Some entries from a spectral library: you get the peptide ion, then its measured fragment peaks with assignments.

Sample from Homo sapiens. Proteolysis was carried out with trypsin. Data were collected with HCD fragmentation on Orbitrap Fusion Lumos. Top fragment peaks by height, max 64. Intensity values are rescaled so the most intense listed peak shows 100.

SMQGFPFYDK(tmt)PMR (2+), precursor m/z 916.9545
120.080 12 immonium F
143.081 34
158.092 8 y1-NH3
169.060 8
175.119 25 y1
178.314 11
178.334 43
186.087 23
191.085 26 a2
217.133 11
219.080 8 b2
230.170 43 tag ion
245.128 8
260.106 7
287.149 6
293.130 12
316.131 6
317.130 6 MQG internal
333.156 7 QGF internal
345.124 21
347.137 9 b3
376.276 6
380.739 80
386.190 7 y3-NH3
403.162 6
403.213 23 y3
404.161 28 b4
449.184 6
506.207 7
523.222 19 PFYD internal
524.234 6
603.344 12
604.359 11
606.352 6
641.845 30 y8++
642.345 52
700.436 7
715.373 6 y9++
715.878 12
743.444 13 y4-NH3
744.404 13
760.469 89 y4
799.409 10 y11-NH3++
807.914 8 y11++
808.421 17
873.943 8
875.498 9 y5
880.478 18 PFYDK(tmt) internal
1038.564 12 y6
1125.579 7
1126.583 11
1185.625 14 y7
1186.645 6
1223.643 6
1265.667 11 y8-NH3
1266.649 13
1282.677 74 y8
1283.681 100 y8 M+1
1430.744 9
1486.762 10 y10
1487.767 19
1598.807 7
1676.769 6
1679.770 7
Confidence: almost certain

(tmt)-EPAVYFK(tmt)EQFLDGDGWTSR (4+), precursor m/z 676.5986
110.071 25
120.080 97 immonium F
136.075 74 immonium Y
159.091 23 immonium W
169.133 9
175.119 20 y1
178.329 25
183.112 10
187.144 10
215.138 11
227.102 9
230.170 87 tag ion
245.128 10 y2-NH3
248.180 11
283.142 12
313.244 13
334.701 12
343.256 9
359.213 38 b1
363.198 12 y3
376.276 48
465.810 12
466.744 9
468.309 14
475.344 15
480.743 9
487.310 11 K(tmt)E internal
489.359 9
505.334 15 FK(tmt) internal
527.302 70 b3
566.319 12
569.338 39
598.383 9
606.299 62 y5
614.398 16
615.360 20
625.879 19
626.372 100 b4
633.380 17
634.374 9 FK(tmt)E internal
639.369 11
647.383 39 b7++
664.913 10
668.400 13 YFK(tmt) internal
697.910 10
711.904 43 b8++
716.365 19
727.912 10
761.935 23
762.434 31 FK(tmt)EQ internal
775.936 81 b9++
778.348 50 y7
784.443 12
789.432 47 b5
834.495 10
834.990 11
835.473 26
842.489 25
849.471 39 b10++
884.957 10
893.375 71 y8
936.507 9 b6
1006.459 32 y9
1153.522 17 y10
Confidence: almost certain

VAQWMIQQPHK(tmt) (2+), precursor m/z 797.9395
110.071 6 immonium H
137.255 3
137.391 3
143.118 6 a2
159.091 8 immonium W
171.112 5 b2
175.119 7
178.331 67
188.160 6
188.548 4
200.102 7 AQ internal
230.151 4
230.170 38 tag ion
235.117 6 PH internal
243.531 4
255.323 4
287.150 5 QW-CO internal
290.133 6 WM-CO internal
299.171 33 b3
315.146 8 QW internal
318.128 9 WM internal
337.186 8
343.255 5
361.211 4
376.276 45 y1
386.181 9 AQW internal
391.522 4
400.000 4
429.159 7
446.186 8 QWM internal
485.253 13 b4
513.334 24 y2
517.221 6 AQWM internal
592.387 6
610.307 3 b10++
610.387 100 y3
616.289 11 b5
721.418 12 y4-NH3
738.441 5 y4
848.491 6
849.477 14 y5-NH3
866.500 17 y5
979.586 16 y6
1110.629 12 y7
Confidence: almost certain

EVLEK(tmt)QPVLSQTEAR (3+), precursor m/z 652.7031
110.071 4
120.080 7
169.133 19 PV-CO internal
175.119 9 y1
178.325 6
181.096 3
195.112 6
197.128 10 PV internal
205.097 7
208.107 3
222.124 5
230.170 16 tag ion
240.134 10
246.156 13 y2
248.180 4
310.211 3 PVL internal
359.213 18
376.276 5
423.268 6
430.286 4
444.764 5
458.282 30
460.263 3
461.267 5
469.780 22 b6-H2O++
476.247 4 y4
478.785 18 b6++
500.778 4 y9++
527.310 4 b7++
529.841 3
543.369 5
555.800 7 y10-H2O++
570.364 3
571.366 34
573.391 3
604.308 7 y5
607.337 3
608.337 3
644.349 3
647.025 3 p-NH3+++
672.414 9
691.338 32 y6
699.420 3
700.409 56
717.437 17
786.411 3 y7-H2O
804.424 48 y7
818.430 3
822.472 2
828.504 33 b5
845.534 3
903.490 19 y8
938.556 3 b6-H2O
939.542 2 b6-NH3
941.551 3
956.557 11 b6
982.533 4 y9-H2O
983.532 5 y9-H2O M+1
986.553 3
1000.543 100 y9
1111.579 8 y10-NH3
1128.599 4 y10
1147.661 3
1148.658 3
Confidence: almost certain

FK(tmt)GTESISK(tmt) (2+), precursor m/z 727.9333
144.190 3
144.523 2
155.126 4
157.133 2
173.149 3
175.157 5
176.255 2
178.325 17
181.979 3
186.153 3
188.158 4
230.170 67 tag ion
313.242 3
357.752 2
376.277 24 y1
386.261 21
443.284 3
463.308 35 y2
488.308 3 b2-NH3
505.335 25 b2
562.360 3 b3
576.392 13 y3
635.413 6
645.402 4
649.373 6
654.402 19 y8++
663.421 30 y4
704.366 2
705.925 8
710.416 6
718.932 23 p-H2O++
764.455 8 a5
774.455 4 y5-H2O
792.453 34 b5
832.467 2
835.443 3
851.486 7 a6
861.469 8 b6-H2O
879.478 23 b6
893.512 6 y6
932.523 3 y7-H2O
950.536 43 y7
964.567 16 a7
974.555 4 b7-H2O
978.888 2
992.562 22 b7
1061.593 5 b8-H2O
1079.590 13 b8
1096.615 2
1097.600 12
1140.618 5
1150.675 4
1153.684 3
1197.057 3
1225.694 15
1262.714 4
1267.700 4
1279.720 10
1280.701 8
1282.725 12
1296.433 3
1296.742 13
1297.737 100
1300.743 71
Confidence: almost certain